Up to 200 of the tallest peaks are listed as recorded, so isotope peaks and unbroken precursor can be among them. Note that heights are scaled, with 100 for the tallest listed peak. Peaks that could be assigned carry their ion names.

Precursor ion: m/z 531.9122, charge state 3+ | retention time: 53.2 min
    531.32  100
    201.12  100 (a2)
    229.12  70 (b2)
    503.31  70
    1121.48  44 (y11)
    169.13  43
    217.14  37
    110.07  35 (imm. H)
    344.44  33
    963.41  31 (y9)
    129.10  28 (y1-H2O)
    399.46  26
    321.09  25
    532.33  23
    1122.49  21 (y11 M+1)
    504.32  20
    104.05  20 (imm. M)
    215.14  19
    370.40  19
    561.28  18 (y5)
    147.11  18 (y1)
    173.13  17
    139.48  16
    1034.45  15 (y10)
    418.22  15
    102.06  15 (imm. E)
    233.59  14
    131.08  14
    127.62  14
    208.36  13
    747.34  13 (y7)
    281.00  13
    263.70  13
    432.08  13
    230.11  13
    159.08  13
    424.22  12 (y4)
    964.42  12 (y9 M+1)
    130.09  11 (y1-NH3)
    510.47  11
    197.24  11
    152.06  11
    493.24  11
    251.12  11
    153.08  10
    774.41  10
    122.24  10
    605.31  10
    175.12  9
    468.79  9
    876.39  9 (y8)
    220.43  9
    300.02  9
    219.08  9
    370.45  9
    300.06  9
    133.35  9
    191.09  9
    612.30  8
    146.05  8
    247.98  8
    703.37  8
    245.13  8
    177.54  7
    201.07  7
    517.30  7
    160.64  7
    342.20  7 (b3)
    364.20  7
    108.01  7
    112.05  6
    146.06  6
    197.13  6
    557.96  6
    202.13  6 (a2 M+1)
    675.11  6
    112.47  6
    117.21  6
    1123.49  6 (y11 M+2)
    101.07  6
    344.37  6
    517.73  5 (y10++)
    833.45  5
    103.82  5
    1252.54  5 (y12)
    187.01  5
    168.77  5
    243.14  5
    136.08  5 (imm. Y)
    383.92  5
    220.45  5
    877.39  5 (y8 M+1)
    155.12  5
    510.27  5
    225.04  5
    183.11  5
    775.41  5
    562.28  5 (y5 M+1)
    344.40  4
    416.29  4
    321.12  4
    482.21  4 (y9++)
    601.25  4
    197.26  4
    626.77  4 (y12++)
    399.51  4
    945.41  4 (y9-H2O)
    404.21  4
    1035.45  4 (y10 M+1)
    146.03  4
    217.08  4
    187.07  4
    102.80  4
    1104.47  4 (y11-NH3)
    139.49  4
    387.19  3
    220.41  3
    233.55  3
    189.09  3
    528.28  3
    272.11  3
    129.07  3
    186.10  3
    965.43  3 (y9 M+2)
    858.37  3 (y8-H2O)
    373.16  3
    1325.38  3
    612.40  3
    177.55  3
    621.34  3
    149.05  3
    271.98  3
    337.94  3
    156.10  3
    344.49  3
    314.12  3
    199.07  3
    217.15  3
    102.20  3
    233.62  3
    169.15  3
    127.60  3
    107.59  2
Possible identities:
* VEIMSASEGEHGGYK - 99%
Mods: none
Matched intensity: 33%
Backbone bonds with an ion: 10 of 14
Measured neutral mass: 1592.715 Da

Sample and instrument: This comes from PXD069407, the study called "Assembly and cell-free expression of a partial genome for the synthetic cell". A multicistronic plasmid carrying several genes relevant to a synthetic cell, forming a partial minimal genome, was expressed in the recombinant PURE cell-free system. The peptides come from proteins digested with trypsin. The mass spectrometer was Q Exactive.